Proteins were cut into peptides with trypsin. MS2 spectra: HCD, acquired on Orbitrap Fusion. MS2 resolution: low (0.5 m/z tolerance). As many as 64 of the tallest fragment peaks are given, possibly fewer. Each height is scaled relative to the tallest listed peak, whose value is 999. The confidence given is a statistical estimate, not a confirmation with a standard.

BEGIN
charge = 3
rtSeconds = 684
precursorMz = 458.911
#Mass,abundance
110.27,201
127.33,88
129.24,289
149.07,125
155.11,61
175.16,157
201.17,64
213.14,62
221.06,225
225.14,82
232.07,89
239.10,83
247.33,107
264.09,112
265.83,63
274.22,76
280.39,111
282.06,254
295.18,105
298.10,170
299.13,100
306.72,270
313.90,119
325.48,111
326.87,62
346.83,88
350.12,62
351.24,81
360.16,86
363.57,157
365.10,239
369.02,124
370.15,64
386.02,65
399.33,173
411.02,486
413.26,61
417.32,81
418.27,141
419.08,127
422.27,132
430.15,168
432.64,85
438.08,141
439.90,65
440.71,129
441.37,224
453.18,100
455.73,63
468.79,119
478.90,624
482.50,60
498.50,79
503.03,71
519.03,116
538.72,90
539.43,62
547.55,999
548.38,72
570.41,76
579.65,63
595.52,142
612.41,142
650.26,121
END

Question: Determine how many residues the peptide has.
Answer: Its length is 12 residues.

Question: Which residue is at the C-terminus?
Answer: Residue: arginine (R).

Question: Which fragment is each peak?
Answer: y1 = 175.16; y5 = 612.41; y8(2+) = 478.90; y9(2+) = 547.55; y10(3+) = 411.02; b3 = 282.06; b6 = 650.26; b3-H2O = 264.09; parent-H2O(3+) = 453.18

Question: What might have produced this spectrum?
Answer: SGHHC[+57.0215]ALPALRR, 0.99

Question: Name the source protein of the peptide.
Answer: cysteine desulfurase (KEC54_06695, A0AAX3WM19), residues 630 to 641; it is shared, with other genes numbering 1.

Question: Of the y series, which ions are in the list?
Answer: y1, y5, y8, y9 and y10.

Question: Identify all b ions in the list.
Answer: b3 and b6.

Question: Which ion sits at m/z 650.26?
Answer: The ion b6 accounts for m/z 650.26: the first 6 residues (SGHHCA), charge 1+.